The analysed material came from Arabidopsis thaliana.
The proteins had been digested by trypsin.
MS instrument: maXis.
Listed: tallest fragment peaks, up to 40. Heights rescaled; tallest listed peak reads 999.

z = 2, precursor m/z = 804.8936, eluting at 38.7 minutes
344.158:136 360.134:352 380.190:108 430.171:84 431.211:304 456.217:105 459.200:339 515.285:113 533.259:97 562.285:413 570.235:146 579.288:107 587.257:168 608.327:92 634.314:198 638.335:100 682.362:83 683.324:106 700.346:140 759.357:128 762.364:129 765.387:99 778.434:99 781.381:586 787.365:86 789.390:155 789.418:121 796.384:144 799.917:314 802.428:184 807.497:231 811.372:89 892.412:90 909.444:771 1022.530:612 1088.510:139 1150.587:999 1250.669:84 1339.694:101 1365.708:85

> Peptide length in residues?
The peptide is 14 residues long.

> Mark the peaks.
y5 533.259
y6 634.314
y7 781.381
y8 909.444
y9 1022.530
y10 1150.587
y12++ 682.362
b3 360.134
b4 459.200
b5 587.257
b6 700.346
y8-NH3 892.412
b5-NH3 570.235
b6-NH3 683.324
b7-NH3 811.372
a4 431.211
precursor-NH3++ 796.384
int(NNVQ) 456.217

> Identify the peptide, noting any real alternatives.
MNNVQLQFTEGATR - 0.99